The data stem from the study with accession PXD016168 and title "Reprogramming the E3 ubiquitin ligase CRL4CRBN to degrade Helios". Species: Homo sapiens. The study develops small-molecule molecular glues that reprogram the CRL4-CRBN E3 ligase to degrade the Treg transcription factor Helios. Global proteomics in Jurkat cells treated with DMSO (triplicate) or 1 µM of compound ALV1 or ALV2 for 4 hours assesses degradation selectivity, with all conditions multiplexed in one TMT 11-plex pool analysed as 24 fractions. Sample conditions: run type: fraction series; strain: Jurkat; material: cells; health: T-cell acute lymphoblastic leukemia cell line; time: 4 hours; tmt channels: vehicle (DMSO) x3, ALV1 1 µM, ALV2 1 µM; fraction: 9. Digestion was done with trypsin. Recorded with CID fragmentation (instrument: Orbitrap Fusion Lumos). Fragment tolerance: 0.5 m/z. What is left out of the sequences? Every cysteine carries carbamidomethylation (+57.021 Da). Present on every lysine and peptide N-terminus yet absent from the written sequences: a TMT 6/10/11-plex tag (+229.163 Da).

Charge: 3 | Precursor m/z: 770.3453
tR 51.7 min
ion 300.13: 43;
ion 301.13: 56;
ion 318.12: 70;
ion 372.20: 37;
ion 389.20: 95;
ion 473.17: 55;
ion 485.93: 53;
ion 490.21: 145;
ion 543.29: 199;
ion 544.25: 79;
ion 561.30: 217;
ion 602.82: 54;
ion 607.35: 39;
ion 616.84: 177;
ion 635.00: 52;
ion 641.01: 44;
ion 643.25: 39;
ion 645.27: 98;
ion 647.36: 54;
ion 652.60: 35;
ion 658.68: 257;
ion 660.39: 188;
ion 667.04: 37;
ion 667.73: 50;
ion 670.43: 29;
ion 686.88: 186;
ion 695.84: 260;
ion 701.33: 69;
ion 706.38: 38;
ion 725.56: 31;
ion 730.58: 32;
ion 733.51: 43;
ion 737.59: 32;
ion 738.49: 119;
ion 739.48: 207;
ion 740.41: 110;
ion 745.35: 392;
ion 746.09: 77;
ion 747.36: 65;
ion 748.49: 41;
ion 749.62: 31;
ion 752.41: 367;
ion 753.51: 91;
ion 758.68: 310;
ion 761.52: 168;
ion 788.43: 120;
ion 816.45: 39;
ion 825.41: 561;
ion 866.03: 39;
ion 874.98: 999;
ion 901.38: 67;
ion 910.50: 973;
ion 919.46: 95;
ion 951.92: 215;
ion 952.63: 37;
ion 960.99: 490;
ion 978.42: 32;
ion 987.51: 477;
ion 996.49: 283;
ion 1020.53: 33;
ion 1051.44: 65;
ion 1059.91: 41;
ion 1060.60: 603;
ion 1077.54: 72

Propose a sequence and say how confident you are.
THEEEDDFGTMQVATAQNG
Probability: 99%

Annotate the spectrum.
318.12 [y3], 389.20 [y4], 490.21 [y5], 561.30 [y6], 660.39 [y7], 788.43 [y8], 919.46 [y9], 1020.53 [y10], 1077.54 [y11], 616.84 [b8++], 645.27 [b9++], 695.84 [b10++], 761.52 [b11++], 825.41 [b12++], 874.98 [b13++], 910.50 [b14++], 960.99 [b15++], 996.49 [b16++], 1060.60 [b17++], 300.13 [y3-H2O], 301.13 [y3-NH3], 372.20 [y4-NH3], 686.88 [b10-H2O++], 752.41 [b11-H2O++], 951.92 [b15-H2O++], 987.51 [b16-H2O++], 543.29 [b7++ or y6-H2O]

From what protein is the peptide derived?
Serine/threonine/tyrosine-interacting protein (STYX, Q8WUJ0), residues 205 to 223.